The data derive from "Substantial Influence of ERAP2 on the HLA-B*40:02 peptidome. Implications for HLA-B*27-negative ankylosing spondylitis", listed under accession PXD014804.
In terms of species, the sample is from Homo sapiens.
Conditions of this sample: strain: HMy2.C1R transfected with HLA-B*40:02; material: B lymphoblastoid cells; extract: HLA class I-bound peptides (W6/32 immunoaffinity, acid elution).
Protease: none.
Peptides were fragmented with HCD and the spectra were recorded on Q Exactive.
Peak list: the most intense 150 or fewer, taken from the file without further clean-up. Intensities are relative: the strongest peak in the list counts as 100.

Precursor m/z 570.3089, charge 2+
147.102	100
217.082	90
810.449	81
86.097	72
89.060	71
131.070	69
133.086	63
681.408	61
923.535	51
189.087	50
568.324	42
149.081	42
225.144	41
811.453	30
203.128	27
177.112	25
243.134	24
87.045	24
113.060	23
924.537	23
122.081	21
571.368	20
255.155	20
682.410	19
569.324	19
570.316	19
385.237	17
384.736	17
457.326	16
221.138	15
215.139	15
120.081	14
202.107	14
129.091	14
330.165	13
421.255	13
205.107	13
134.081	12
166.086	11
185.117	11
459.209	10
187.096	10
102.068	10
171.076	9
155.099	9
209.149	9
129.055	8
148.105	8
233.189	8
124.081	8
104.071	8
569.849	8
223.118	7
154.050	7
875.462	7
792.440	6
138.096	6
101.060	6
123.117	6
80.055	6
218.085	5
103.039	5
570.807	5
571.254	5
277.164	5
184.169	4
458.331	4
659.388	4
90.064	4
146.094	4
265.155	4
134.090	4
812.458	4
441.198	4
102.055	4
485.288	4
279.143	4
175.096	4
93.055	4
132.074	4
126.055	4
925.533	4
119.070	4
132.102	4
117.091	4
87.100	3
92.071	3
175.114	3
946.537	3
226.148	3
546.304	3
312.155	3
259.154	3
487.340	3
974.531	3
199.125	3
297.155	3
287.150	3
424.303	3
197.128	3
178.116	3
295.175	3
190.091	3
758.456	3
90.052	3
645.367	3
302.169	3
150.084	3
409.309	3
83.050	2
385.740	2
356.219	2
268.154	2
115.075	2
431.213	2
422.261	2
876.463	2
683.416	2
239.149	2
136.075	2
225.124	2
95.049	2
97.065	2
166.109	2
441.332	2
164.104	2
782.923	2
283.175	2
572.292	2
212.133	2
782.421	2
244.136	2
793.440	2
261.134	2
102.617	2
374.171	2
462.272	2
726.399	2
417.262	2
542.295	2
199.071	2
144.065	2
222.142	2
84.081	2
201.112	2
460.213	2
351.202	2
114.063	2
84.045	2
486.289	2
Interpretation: SEIELFRVF
Confidence: very strong, 99%
Modifications: none
Formula: C54H82N12O15
Calculated mass: 1138.6023 Da
Precursor mass error: +0.9 ppm
Matched intensity: 39%
Protein: U5 small nuclear ribonucleoprotein 200 kDa helicase (SNRNP200, O75643)
Residues the ladder does not order: S1-E2
Explained peaks: 217.082 (b2); 810.449 (y6); 86.097 (imm L/I); 681.408 (y5); 923.535 (y7); 189.087 (a2); 568.324 (y4); 811.453 (y6 iso1); 924.537 (y7 iso1); 682.410 (y5 iso1); 569.324 (y4 iso1); 120.081 (imm F); 330.165 (b3); 421.255 (y3); 166.086 (y1); 459.209 (b4); 875.462 (b7); 792.440 (y6-H2O); 218.085 (b2 iso1); 265.155 (y2); 812.458 (y6 iso2); 441.198 (b4-H2O); 102.055 (imm E); 925.533 (y7 iso2); 87.100 (imm L/I iso1); 946.537 (a8); 546.304 (internal ELFR); 312.155 (b3-H2O); 974.531 (b8); 190.091 (a2 iso1); 302.169 (a3); 356.219 (internal IEL); 431.213 (a4); 422.261 (y3 iso1); 876.463 (b7 iso1); 683.416 (y5 iso2); 572.292 (b5); 793.440 (y6-H2O iso1); 462.272 (y7(2+)); 417.262 (internal LFR); 199.071 (b2-H2O); 460.213 (b4 iso1); 84.045 (imm E-H2O)